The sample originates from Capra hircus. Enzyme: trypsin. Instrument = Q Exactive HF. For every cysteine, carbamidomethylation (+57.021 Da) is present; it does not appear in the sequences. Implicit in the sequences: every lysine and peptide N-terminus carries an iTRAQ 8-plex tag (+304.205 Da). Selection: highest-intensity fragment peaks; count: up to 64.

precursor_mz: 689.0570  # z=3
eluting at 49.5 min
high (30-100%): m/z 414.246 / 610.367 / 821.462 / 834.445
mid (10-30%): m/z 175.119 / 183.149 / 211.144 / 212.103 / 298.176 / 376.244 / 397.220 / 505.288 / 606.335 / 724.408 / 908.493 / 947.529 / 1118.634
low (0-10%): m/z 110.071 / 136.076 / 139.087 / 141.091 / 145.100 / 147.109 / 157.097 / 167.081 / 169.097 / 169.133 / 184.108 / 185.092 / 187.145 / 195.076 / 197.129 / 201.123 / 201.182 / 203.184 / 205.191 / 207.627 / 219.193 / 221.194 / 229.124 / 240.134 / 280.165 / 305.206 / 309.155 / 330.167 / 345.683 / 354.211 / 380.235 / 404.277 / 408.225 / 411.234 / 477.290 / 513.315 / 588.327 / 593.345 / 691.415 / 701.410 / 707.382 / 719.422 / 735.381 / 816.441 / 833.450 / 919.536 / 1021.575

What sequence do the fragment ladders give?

Taking the precursor at m/z 689.0570 with its charge of 3+, we get a neutral mass of 2064.149 Da.

y ladder (C-terminus first), start = water + proton (19.018):
y1 175.119: +156.101 = R
y? 414.246: +239.127 = a gap that this step does not resolve
y? 513.315: +99.069 = V
y? 610.367: +97.052 = P
y? 724.408: +114.041 = N
y? 821.462: +97.054 = P
y? 908.493: +87.031 = S
y? 1021.575: +113.082 = L/I
y? 1118.634: +97.059 = P
The whole peptide (MH+) lies 946.52 above the last y ion, matching a gap that this step does not resolve

b ions, from the N-terminus, starting at a proton (1.007):
b1 376.244: +375.237 = A with the terminal +304.21
b2 505.288: +129.044 = E
b3 606.335: +101.047 = T
b4 719.422: +113.087 = L/I
b5 834.445: +115.023 = D
b6 947.529: +113.084 = L/I

What the steps support is AETLDLPLSPNPV(239.127 Da)R; they leave the rest open. L = Leu or Ile.

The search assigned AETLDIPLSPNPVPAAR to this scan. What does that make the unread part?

PAA weighs 239.127, for the gap of 239.127.
Calculated mass 2064.152 Da; observed 2064.149 Da.

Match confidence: 0.99
Fragment matches: 175.119 y1 | 414.246 y4 | 207.627 y4++ | 513.315 y5 | 610.367 y6 | 724.408 y7 | 821.462 y8 | 411.234 y8++ | 908.493 y9 | 1021.575 y10 | 1118.634 y11 | 376.244 b1 | 505.288 b2 | 606.335 b3 | 719.422 b4 | 834.445 b5 | 947.529 b6 | 397.220 y4-NH3 | 593.345 y6-NH3 | 707.382 y7-NH3 | 588.327 b3-H2O | 701.410 b4-H2O | 816.441 b5-H2O | 477.290 a2 | 919.536 a6 | 157.097 internal SP-CO | 167.081 internal SP-H2O | 169.097 internal PA | 169.133 internal PV-CO | 183.149 internal IP-CO | 184.108 internal PN-CO | 185.092 internal SP | 197.129 internal PV | 201.123 internal LS | 211.144 internal IP | 212.103 internal PN | 240.134 internal PAA | 280.165 internal PLS-H2O | 298.176 internal PLS | 309.155 internal PNP | 330.167 internal TLD | 408.225 internal PNPV